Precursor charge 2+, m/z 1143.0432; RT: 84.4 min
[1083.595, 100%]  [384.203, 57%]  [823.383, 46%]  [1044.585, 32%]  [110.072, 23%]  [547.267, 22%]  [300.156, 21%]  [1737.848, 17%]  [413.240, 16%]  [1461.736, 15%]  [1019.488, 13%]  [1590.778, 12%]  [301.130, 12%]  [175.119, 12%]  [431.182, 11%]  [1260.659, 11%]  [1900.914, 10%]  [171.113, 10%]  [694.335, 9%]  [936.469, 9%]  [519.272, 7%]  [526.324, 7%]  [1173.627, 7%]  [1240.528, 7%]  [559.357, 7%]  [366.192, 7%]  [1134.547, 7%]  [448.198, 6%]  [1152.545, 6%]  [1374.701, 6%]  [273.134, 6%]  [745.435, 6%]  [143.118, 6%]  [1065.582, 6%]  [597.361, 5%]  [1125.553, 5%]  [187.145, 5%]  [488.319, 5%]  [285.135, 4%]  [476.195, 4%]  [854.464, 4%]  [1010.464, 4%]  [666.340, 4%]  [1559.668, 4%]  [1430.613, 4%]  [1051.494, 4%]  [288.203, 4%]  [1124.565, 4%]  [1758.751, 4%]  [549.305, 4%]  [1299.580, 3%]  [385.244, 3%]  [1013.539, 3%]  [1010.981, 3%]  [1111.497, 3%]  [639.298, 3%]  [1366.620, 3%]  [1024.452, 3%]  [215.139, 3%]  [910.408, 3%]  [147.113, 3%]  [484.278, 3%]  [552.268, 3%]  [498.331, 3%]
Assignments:
mz,ion
110.072,H immonium
175.119,y1
273.134,int HY-CO
285.135,int FH
288.203,y2
301.130,int HY
366.192,b3-H2O
384.203,b3
385.244,int ASII
448.198,int FHY
488.319,y4
519.272,a4
547.267,b4
559.357,y5
666.340,a5
694.335,b5
745.435,y6
823.383,b6
910.408,b7
1010.981,y17-NH3++
1019.488,y17++
1024.452,b8
1044.585,y9
1173.627,y10
1240.528,b10
1260.659,y11
1374.701,y12
1461.736,y13
1590.778,y14
1737.848,y15
1900.914,y16
Assignment: VFHYFESNSEPTTWASIIR isolated at M+1
Confidence: highly likely
Modifications: none | Bond coverage: 14 of 18 | Protein: Focal adhesion kinase 1 (PTK2, Q05397) | Location: 39-57 | Species: Homo sapiens | Residues whose order the peaks leave open: V1-F2, P11-T13, S16-I17
Probable second peptide in the scan: AVEILAQEMM[Oxidation]TDLPSSFEEK [z=2] - y1 147.113, b2 171.113, b3 300.156, b4 413.240, b5 526.324, y4 552.268, b6 597.361, y5 639.298, b8 854.464, y8 936.469, y9 1051.494, y10 1152.545, y11 1299.580, y12 1430.613, y13 1559.668, y15 1758.751

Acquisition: The sample was taken from Homo sapiens. Experimental condition: material: kidney tissue; method: LC-MS/MS, Q Exactive HF. The enzyme used for digestion was trypsin. How were the ions fragmented? By HCD.